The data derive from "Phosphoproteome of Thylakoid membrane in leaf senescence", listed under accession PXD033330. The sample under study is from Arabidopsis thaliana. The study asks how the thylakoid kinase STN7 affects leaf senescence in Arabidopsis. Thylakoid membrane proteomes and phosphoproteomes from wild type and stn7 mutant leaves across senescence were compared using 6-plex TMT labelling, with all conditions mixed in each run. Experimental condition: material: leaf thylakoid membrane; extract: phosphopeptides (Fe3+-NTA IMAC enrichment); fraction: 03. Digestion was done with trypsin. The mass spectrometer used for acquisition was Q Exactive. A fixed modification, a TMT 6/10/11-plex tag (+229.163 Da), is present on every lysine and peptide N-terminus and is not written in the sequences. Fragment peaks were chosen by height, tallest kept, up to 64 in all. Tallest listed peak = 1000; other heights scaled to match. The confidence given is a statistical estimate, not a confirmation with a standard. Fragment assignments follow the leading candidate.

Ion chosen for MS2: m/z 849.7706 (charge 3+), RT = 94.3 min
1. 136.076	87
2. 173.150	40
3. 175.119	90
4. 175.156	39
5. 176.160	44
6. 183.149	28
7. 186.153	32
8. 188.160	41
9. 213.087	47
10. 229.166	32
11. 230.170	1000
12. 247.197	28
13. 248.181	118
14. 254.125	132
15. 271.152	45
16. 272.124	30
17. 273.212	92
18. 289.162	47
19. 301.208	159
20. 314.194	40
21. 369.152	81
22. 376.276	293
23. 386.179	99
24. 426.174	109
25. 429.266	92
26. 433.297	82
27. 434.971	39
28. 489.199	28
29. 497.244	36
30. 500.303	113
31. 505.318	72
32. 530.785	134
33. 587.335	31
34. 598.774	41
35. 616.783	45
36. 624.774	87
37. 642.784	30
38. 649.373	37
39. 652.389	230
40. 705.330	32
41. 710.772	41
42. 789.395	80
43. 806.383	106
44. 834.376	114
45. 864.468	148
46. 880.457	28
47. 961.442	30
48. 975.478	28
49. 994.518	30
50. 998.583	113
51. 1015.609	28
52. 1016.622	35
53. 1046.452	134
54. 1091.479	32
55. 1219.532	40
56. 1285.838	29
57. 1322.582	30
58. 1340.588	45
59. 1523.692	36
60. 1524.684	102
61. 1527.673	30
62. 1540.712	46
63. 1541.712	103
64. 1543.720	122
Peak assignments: {"376.28": "y1 +K", "433.30": "y2 +G", "649.37": "y4 +SE", "1015.61": "y7 +PLR", "301.21": "b1 +A", "429.27": "b2 +Q", "500.30": "b3 +A", "587.34": "b4 +S", "789.40": "b6 +SD", "961.44": "b8 +GD", "1219.53": "b10 +EE", "998.58": "y7-NH3", "273.21": "a1", "230.17": "intact tag"}
Leading candidate: AQASSDGDEEEAIPLRSEGK
Confidence in the match: 99%
Molecular formula: C100[13C]8H177N27[15N]2O41
Calculated monoisotopic mass: 2546.2866 Da
Precursor mass error: +1.3 ppm
Backbone bonds with an ion: 11 of 19
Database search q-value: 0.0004
Neutral mass: 2546.290 Da